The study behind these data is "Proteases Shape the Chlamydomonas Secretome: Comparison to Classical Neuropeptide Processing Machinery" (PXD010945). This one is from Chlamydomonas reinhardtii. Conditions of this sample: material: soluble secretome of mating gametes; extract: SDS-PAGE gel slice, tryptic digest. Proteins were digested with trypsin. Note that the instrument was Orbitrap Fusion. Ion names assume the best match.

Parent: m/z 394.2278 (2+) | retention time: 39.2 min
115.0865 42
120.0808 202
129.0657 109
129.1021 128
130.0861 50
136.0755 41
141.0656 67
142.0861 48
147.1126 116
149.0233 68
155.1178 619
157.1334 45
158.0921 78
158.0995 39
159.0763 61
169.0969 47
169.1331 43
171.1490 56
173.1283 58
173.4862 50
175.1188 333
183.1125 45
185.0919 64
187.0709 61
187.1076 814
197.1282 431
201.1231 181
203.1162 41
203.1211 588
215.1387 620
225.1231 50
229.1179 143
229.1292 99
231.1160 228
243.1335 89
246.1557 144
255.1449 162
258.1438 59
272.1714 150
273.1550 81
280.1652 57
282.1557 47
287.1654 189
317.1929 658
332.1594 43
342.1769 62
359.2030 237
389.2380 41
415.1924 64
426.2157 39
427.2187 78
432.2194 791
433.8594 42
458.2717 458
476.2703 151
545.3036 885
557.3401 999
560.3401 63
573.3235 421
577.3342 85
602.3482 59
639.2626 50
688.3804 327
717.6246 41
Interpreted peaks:
| m/z | ion |
|---|---|
| 175.12 | y1 |
| 272.17 | y2 |
| 359.20 | y3 |
| 458.27 | y4 |
| 557.34 | y5 |
| 688.38 | y6 |
| 231.12 | b2 |
| 158.09 | y1-NH3 |
| 255.14 | y2-NH3 |
| 342.18 | y3-NH3 |
| 203.12 | a2 |
Candidate peptides:
  VMVVSPR (secure)
PTMs: none; Chemical formula: C34H62N10O9S; Cleavages seen: 6 of 6; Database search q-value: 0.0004; Precursor neutral mass: 786.441 Da; Residues the ladder does not order: none